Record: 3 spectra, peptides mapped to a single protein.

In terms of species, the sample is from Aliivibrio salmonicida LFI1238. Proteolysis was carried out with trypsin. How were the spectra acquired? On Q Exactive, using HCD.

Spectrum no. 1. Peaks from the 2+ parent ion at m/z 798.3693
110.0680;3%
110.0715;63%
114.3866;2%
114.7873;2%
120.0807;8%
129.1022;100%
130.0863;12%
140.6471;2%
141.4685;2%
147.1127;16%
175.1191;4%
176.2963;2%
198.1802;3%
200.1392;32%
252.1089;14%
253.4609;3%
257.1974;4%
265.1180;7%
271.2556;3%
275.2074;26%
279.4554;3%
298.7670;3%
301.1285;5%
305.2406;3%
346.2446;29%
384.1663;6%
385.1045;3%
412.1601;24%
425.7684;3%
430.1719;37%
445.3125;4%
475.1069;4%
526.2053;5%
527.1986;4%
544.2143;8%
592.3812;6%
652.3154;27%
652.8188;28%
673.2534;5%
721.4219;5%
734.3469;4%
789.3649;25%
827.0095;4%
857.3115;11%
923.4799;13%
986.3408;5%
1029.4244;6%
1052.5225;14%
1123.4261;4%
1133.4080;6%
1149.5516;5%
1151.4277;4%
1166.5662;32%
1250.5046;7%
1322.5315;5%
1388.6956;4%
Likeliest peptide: EYHNESDEFVAKK, 99%
What each peak is:
- 129.1022: y(1)-H2O+
- 110.0715: immonium H
- 430.1719: b(3)+
- 200.1392: internal AK
- 1166.5662: y(10)+
- 346.2446: y(3)+
- 652.8188: y(11)++ 13C
- 652.3154: y(11)++
- 275.2074: y(2)+
- 789.3649: precursor-H2O++
- 412.1601: b(3)-H2O+
- 147.1127: y(1)+
- 1052.5225: y(9)+
- 252.1089: internal HN
- 923.4799: y(8)+
- 130.0863: y(1)-NH3+
- 857.3115: b(7)-H2O+
- 120.0807: immonium F
- 544.2143: b(4)+
- 265.1180: a(2)+
- 1250.5046: b(10)+
- 1133.4080: b(9)-H2O+
- 592.3812: y(5)+
- 986.3408: b(8)-H2O+
- 526.2053: b(4)-H2O+
- 721.4219: y(6)+
- 301.1285: internal YH
- 673.2534: b(5)+
- 1151.4277: b(9)+
- 257.1974: y(2)-H2O+
- 1123.4261: a(9)+
- 445.3125: y(4)+

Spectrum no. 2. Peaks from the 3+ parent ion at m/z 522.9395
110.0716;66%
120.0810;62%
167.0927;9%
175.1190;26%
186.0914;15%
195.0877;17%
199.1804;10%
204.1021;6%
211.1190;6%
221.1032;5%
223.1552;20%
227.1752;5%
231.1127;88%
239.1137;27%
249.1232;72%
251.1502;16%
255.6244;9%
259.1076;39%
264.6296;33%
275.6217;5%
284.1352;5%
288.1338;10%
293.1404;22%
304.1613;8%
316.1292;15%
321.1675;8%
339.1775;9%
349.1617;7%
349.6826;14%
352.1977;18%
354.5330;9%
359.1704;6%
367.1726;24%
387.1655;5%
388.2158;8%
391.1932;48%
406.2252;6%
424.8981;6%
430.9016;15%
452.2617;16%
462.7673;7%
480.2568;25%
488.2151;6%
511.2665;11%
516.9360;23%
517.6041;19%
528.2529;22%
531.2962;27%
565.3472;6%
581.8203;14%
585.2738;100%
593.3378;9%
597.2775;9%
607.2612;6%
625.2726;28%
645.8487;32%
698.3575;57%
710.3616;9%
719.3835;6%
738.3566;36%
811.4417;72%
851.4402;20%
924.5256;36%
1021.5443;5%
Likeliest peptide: EFGATHIIIGHSER, 99%
What each peak is:
- 585.2738: y(5)+
- 811.4417: y(7)+
- 249.1232: a(2)+
- 110.0716: immonium H
- 120.0810: immonium F
- 698.3575: y(6)+
- 391.1932: y(3)+
- 259.1076: b(2)-H2O+
- 738.3566: b(7)-H2O+
- 924.5256: y(8)+
- 264.6296: y(4)++
- 645.8487: y(12)++
- 625.2726: b(6)-H2O+
- 531.2962: y(9)++
- 239.1137: internal TH
- 175.1190: y(1)+
- 367.1726: internal GATH
- 516.9360: precursor-H2O+++
- 293.1404: y(5)++
- 528.2529: y(4)+
- 223.1552: internal HI-CO
- 851.4402: b(8)-H2O+
- 352.1977: internal THI
- 195.0877: internal GH
- 251.1502: internal HI
- 430.9016: y(12)+++
- 316.1292: b(3)-H2O+
- 349.6826: y(6)++
- 581.8203: y(10)++
- 199.1804: internal II-CO
- 255.6244: y(4)-H2O++
- 167.0927: internal GH-CO
- 304.1613: y(2)+
- 462.7673: y(8)++
- 488.2151: b(5)-H2O+
- 719.3835: y(13)++
- 406.2252: y(7)++
- 211.1190: internal TH-CO
- 227.1752: internal II
- 221.1032: internal TH-H2O
- 284.1352: y(5)-H2O++
- 1021.5443: b(10)-H2O+
- 387.1655: b(4)-H2O+

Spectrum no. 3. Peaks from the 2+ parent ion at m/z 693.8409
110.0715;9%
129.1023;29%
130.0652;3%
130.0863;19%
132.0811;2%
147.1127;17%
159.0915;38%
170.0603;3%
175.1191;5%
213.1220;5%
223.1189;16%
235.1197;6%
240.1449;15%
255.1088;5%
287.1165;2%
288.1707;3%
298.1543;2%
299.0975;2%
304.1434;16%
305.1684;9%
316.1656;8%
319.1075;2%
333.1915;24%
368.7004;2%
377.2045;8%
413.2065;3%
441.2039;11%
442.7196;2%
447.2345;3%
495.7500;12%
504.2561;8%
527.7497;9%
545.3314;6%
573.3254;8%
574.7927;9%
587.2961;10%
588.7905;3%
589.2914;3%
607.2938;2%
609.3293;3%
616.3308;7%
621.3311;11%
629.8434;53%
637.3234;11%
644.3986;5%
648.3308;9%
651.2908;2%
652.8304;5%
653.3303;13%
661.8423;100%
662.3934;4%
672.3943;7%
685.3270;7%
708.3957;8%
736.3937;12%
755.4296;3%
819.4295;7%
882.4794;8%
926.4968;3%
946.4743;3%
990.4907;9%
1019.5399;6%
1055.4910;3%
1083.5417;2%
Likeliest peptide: M[Oxidation]RHPVVM[Oxidation]GNWK, 99%
What each peak is:
- 661.8423: precursor-CH4SO++
- 159.0915: immonium W
- 129.1023: y(1)-H2O+
- 333.1915: y(2)+
- 130.0863: y(1)-NH3+
- 147.1127: y(1)+
- 304.1434: b(2)+
- 240.1449: b(2)-CH4SO+
- 736.3937: b(6)+
- 637.3234: b(5)+
- 441.2039: b(3)+
- 587.2961: y(5)-CH4SO+
- 110.0715: immonium H
- 527.7497: b(9)++
- 990.4907: b(9)-CH4SO+
- 316.1656: y(2)-NH3+
- 708.3957: a(6)+
- 377.2045: b(3)-CH4SO+
- 504.2561: y(4)+
- 882.4794: y(8)-CH4SO+
- 573.3254: b(5)-CH4SO+
- 672.3943: b(6)-CH4SO+
- 685.3270: precursor-NH3++
- 819.4295: b(7)-CH4SO+
- 1019.5399: y(9)-CH4SO+
- 609.3293: a(5)+
- 413.2065: a(3)+
- 946.4743: y(8)+
- 447.2345: y(3)+
- 368.7004: b(6)++
- 651.2908: y(5)+
- 287.1165: b(2)-NH3+
- 319.1075: internal M[Oxidation]GN
- 1083.5417: y(9)+

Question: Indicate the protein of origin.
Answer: Triosephosphate isomerase (tpiA, B6EPI8).

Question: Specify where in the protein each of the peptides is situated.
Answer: MRHPVVMGNWK (1-11), EFGATHIIIGHSER (87-100), EYHNESDEFVAKK (102-114).

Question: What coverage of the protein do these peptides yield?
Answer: 38/256 residues (15%).